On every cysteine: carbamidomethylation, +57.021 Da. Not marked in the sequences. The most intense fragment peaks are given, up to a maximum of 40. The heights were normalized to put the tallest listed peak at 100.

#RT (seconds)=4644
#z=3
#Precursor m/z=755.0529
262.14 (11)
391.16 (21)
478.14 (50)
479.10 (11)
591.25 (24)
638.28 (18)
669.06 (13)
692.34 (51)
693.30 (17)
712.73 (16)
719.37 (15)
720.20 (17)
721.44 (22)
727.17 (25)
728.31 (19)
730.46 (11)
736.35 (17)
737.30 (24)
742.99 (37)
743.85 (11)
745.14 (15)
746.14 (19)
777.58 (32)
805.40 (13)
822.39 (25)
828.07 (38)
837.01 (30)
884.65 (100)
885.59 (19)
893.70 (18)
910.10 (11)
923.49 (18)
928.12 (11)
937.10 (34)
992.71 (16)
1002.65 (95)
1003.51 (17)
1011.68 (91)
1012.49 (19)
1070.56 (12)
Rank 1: LQPLGEALTFEDGSLTLSESR [confident, 99%]
Formula: C98H159N25O36
Calculated monoisotopic mass: 2262.1380 Da
Bonds covered: 11 of 20
Precursor neutral mass: 2262.137 Da
Residues the ladder does not order: L1-Q2, P3-E6, A7-L8, E11-S14, S20-R21
Peak annotations: y2 262.14, y3 391.16, y4 478.14, y4 M+1 479.10, y5 591.25, b6 638.28, y6 692.34, y6 M+1 693.30, y13^2 721.44, b15-H2O^2 or y14^2 777.58, y7 805.40, b8 822.39, b16-H2O^2 828.07, b16^2 837.01, b17-H2O^2 884.65, b17^2 893.70, b9 923.49, b18-H2O^2 928.12, b18^2 937.10, y19-H2O^2 1002.65, y19^2 1011.68, b10 1070.56

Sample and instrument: Digested with trypsin. Fragmentation used: CID. MS2 resolution: low (0.5 m/z tolerance).